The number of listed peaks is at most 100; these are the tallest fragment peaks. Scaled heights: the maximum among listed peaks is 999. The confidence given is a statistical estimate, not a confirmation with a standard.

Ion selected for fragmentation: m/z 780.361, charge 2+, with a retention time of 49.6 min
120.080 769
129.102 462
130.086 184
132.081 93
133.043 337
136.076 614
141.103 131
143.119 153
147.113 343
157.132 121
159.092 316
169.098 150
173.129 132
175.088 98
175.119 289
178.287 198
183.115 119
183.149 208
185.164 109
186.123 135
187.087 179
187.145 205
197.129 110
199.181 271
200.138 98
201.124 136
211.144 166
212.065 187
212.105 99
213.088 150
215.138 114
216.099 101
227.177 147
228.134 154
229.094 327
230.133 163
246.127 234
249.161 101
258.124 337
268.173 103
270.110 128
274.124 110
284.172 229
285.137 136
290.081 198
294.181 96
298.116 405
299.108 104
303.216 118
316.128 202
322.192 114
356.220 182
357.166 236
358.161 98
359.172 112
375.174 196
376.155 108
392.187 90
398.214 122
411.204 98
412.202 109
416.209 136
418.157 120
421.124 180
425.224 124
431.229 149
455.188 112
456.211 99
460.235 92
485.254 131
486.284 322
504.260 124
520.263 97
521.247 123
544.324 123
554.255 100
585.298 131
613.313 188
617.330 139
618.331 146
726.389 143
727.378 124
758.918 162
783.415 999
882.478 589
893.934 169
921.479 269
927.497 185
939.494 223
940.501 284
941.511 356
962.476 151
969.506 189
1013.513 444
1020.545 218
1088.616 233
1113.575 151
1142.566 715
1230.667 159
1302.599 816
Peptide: AWC[Carbamidomethyl]EMVGIQYFR
Assignment confidence: 0.99
Runners-up: -
Mods: carbamidomethylation on C3
Formula: C71H102N18O18S2
Monoisotopic mass: 1558.7061 Da
Explained intensity: 35%
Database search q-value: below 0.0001
Observed mass: 1558.707 Da
Order not shown by the fragments: A1-W2
Annotation:
120.080	imm F
133.043	imm C(cam)
136.076	imm Y
159.092	imm W
175.119	y1
230.133	a2
258.124	b2
322.192	y2
418.157	b3
421.124	C[Carbamidomethyl]EM internal
485.254	y3
613.313	y4
726.389	y5
783.415	y6
882.478	y7
1013.513	y8
1142.566	y9
1302.599	y10

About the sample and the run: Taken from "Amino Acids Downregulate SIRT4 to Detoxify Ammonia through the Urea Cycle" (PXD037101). This sample is of Mus musculus origin. Experimental condition: material: liver; extract: carbamyl-lysine peptide immunoenrichment. Digestion protease: trypsin. Acquired on Orbitrap Fusion Lumos with HCD.